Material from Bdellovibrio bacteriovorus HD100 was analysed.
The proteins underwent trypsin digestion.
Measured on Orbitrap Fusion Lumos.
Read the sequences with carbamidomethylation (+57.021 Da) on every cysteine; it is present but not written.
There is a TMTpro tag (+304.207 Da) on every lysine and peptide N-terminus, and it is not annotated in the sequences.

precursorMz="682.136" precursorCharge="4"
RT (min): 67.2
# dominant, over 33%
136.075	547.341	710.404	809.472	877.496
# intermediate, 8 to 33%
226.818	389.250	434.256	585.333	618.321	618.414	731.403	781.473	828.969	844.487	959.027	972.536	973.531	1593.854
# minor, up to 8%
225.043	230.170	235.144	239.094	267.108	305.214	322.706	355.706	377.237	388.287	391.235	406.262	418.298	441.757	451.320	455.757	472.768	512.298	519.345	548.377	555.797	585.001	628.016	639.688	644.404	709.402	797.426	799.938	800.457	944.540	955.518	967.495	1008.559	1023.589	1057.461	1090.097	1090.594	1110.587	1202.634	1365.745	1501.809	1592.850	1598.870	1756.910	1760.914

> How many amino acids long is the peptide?
18 residues long.

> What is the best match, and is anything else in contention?
ELYVYPGGKHELINDTIR
Est. probability: 99%
Also possible: none

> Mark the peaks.
- 136.075: immonium Y
- 267.108: int(HE)
- 305.214: intact tag
- 389.250: y3+
- 406.262: a1+
- 434.256: b1+
- 519.345: a2+
- 547.341: b2+
- 555.797: y9++
- 585.001: b10+++
- 585.333: y13+++
- 618.321: y5+
- 628.016: b11+++
- 639.688: y14+++
- 644.404: int(PGGK)
- 710.404: b3+
- 731.403: y6+
- 781.473: a4+
- 800.457: y11++
- 809.472: b4+
- 828.969: y12++
- 844.487: y7+
- 877.496: y13++
- 944.540: a5+
- 955.518: y8-H2O+
- 959.027: y14++
- 972.536: b5+
- 973.531: y8+
- 1008.559: y15++
- 1090.097: y16++
- 1090.594: y16++ iso1
- 1110.587: y9+

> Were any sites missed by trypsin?
1 found, after K9.

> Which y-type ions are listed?
y3, y5, y6, y7, y8, y9, y11, y12, y13, y14, y15 and y16.

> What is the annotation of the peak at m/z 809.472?
m/z 809.472 = b4+; the first 4 residues (ELYV), charge 1+.